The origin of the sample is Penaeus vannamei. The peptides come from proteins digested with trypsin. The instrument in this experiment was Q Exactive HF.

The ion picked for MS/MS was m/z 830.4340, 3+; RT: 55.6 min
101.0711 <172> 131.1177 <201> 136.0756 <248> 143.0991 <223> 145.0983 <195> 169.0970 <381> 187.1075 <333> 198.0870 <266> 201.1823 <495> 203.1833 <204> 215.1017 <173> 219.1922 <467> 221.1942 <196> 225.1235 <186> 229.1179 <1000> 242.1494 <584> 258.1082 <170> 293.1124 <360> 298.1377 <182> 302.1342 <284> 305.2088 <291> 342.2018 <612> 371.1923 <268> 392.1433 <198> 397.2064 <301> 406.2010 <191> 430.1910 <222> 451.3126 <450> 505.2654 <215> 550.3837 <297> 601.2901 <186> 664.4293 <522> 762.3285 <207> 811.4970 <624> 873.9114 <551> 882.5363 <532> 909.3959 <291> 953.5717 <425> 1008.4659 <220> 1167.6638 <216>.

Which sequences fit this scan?
IQEFEDFVQSVDVAAFNK[iTRAQ8plex]V
Posterior probability: 99%

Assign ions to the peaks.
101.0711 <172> [immonium Q] 131.1177 <201> [none] 136.0756 <248> [none] 143.0991 <223> [none] 145.0983 <195> [none] 169.0970 <381> [none] 187.1075 <333> [none] 198.0870 <266> [none] 201.1823 <495> [none] 203.1833 <204> [none] 215.1017 <173> [none] 219.1922 <467> [none] 221.1942 <196> [none] 225.1235 <186> [b2-NH3] 229.1179 <1000> [none] 242.1494 <584> [b2] 258.1082 <170> [none] 293.1124 <360> [none] 298.1377 <182> [none] 302.1342 <284> [int. SVD] 305.2088 <291> [none] 342.2018 <612> [none] 371.1923 <268> [b3] 392.1433 <198> [int. FED] 397.2064 <301> [none] 406.2010 <191> [none] 430.1910 <222> [int. QSVD] 451.3126 <450> [none] 505.2654 <215> [none] 550.3837 <297> [y2] 601.2901 <186> [none] 664.4293 <522> [y3] 762.3285 <207> [b6] 811.4970 <624> [y4] 873.9114 <551> [none] 882.5363 <532> [y5] 909.3959 <291> [b7] 953.5717 <425> [y6] 1008.4659 <220> [b8] 1167.6638 <216> [y8].

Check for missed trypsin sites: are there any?
1 (after K18).

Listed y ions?
y2, y3, y4, y5, y6 and y8.

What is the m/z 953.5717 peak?
The ion y6 accounts for m/z 953.5717: the last 6 residues (AAFNKV), charge 1+.

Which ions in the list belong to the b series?
b2, b3, b6, b7 and b8.